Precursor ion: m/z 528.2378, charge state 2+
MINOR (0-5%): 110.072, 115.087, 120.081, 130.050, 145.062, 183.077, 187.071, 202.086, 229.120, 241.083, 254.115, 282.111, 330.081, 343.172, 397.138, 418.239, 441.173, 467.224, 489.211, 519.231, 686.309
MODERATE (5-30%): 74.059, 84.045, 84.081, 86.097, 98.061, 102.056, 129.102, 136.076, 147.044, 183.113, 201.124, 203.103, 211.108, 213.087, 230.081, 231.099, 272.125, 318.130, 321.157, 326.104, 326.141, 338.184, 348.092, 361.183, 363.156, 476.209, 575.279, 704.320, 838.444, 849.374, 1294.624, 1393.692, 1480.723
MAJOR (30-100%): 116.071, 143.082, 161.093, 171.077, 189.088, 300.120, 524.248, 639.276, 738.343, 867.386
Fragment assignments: y2 (338.184), y3 (467.224), y4 (524.248), y5 (639.276), y6 (738.343), y7 (867.386), b2 (189.088), b3 (318.130), y2-NH3 (321.157), y4-NH3++ (254.115), y7-H2O (849.374), y8-NH3++ (476.209), b2-H2O (171.077), b3-H2O (300.120), a2 (161.093), p-H2O++ (519.231), int GE (187.071), int EV-CO (201.124), int TE-CO (203.103), int EV-H2O (211.108), int TE-H2O (213.087), int EV (229.120), int TE (231.099), int VDG (272.125), int GER (343.172), imm(T) (74.059), imm(E-H2O) (84.045), imm(E) (102.056), imm(Y) (136.076)
Sequence: STEVDGERY (0.99)
Elemental formula: C43H66N12O19 | Precursor error: +4.1 ppm | Species: Homo sapiens | Order not fixed by the main ion series: S1-T2, R8-Y9

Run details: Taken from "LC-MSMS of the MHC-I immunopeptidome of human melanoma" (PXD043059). organism=Homo sapiens. Sample details: extract: MHC class I immunoprecipitated peptides. Which protease was used? None; the peptides were measured undigested. Instrument | orbitrap.